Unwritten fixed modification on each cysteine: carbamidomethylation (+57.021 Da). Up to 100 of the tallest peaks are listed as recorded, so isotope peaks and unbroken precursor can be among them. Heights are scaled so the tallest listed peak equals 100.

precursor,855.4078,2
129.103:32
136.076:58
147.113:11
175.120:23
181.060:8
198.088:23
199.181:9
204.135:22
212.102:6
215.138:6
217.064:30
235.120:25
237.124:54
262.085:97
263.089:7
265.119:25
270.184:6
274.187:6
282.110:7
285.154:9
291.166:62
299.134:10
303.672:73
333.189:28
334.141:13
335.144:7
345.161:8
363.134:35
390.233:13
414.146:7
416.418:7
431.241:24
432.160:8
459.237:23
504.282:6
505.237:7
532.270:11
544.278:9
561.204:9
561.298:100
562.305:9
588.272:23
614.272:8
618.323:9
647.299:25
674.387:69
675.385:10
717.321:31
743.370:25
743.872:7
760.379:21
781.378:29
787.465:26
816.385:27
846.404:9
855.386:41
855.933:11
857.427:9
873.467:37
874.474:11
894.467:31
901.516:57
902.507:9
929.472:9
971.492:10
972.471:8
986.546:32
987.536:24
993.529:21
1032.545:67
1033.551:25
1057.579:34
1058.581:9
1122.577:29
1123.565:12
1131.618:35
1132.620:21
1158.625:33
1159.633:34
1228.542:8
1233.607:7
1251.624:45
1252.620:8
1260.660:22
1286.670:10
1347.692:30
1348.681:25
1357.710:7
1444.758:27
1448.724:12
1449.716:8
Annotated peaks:
mz,ion
147.113,y1
204.135,y2
291.166,y3
390.233,y4
504.282,y5
561.298,y6
674.387,y7
787.465,y8
901.516,y9
1032.545,y10
1131.618,y11
1260.660,y12
1347.692,y13
1448.724,y14
262.085,b2
363.134,b3
129.103,y1-H2O
544.278,y6-NH3
198.088,b2-CH4SO
299.134,b3-CH4SO
432.160,b4-H2O
561.204,b5-H2O
846.404,prec-H2O^2
285.154,internal IGN
345.161,internal VMN
263.089,b2 isotope
562.305,y6 isotope
675.385,y7 isotope
1033.551,y10 isotope
1132.620,y11 isotope
1449.716,y14 isotope
Best hit: M[+15.9949]NTSEVMNIIGNVSGK [fairly high]
Modified residues: oxidation on M1
Calculated mass: 1708.8124 Da
Error: -6.6 ppm
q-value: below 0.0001
Source protein: Ribose-phosphate pyrophosphokinase 1 (prs1, Q8DWM2)
Location: 203-218
Order not fixed by the main ion series: M1-N2

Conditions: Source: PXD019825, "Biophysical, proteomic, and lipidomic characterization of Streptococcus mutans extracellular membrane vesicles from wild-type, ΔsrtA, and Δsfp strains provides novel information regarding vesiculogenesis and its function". In terms of species, the sample is from Streptococcus mutans serotype C. Cleaved with trypsin. MS/MS acquired on Q Exactive HF.